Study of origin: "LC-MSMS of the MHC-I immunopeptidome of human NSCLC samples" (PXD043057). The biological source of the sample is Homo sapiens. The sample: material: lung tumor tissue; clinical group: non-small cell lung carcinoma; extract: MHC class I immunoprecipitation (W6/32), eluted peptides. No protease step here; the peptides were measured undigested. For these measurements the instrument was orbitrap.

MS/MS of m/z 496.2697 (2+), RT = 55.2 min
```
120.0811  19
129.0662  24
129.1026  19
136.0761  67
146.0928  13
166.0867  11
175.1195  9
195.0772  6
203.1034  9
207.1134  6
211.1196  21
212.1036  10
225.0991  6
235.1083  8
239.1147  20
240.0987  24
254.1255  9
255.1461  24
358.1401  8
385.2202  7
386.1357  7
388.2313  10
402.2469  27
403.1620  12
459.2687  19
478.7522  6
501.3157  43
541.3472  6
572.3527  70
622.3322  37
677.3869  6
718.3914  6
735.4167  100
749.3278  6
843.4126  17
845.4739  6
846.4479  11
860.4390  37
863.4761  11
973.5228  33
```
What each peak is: {"735.4167": "y6", "572.3527": "y5", "136.0761": "immonium Y", "501.3157": "y4", "860.4390": "b7", "402.2469": "y3", "240.0987": "b2-NH3", "239.1147": "b2-H2O", "843.4126": "b7-NH3", "403.1620": "b3-NH3", "846.4479": "y7-NH3", "863.4761": "y7", "235.1083": "internal-YA", "385.2202": "y3-NH3", "207.1134": "internal-YA-CO", "718.3914": "y6-NH3"}
Peptide call: QQYAVNRL
Est. probability: 99%
Mods: none
Share of listed intensity explained: 59%
Cleavages seen: 6 of 7
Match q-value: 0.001
Taxon: Homo sapiens
Stretches of unproven order: N6-R7